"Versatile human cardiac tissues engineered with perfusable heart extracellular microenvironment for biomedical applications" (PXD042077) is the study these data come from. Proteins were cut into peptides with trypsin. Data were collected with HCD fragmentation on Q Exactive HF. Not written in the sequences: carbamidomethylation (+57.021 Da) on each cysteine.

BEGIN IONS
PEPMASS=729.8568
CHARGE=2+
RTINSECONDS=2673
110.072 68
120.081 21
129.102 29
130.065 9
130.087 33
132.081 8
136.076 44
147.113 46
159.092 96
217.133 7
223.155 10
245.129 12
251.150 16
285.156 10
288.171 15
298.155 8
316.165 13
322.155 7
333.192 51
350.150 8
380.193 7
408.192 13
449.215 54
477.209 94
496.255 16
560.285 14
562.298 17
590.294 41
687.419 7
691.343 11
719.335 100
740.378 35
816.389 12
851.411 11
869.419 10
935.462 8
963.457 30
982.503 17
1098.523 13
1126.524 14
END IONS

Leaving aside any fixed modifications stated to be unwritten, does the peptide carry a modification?
Yes. Modification list: cyclisation to pyroglutamate on the N-terminus.

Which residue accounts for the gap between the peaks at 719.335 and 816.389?
Between the peaks lies a gap of 97.054, matching proline (P), for which the residue mass is 97.053.

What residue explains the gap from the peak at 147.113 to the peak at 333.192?
The spacing comes out at 186.079. That corresponds to tryptophan (W), residue mass 186.079.

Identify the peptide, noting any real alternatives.
* [Gln->pyro-Glu]-QDLHLEPFYWK [99%]

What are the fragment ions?
ion	m/z
H immonium	110.07
F immonium	120.08
y1-H2O+	129.10
y1-NH3+	130.09
Y immonium	136.08
y1+	147.11
W immonium	159.09
internal PF-CO	217.13
internal LH-CO	223.16
internal PF	245.13
internal LH	251.15
y2-NH3+	316.17
internal YW-CO	322.16
y2+	333.19
internal YW	350.15
internal HLE	380.19
internal PFY	408.19
a4+	449.22
b4+	477.21
y3+	496.26
y8++	560.29
a5+	562.30
b5+	590.29
a6+	691.34
b6+	719.34
y5+	740.38
b7+	816.39
y6-H2O+	851.41
y6+	869.42
a8+	935.46
b8+	963.46
y7+	982.50
a9+	1098.52
b9+	1126.52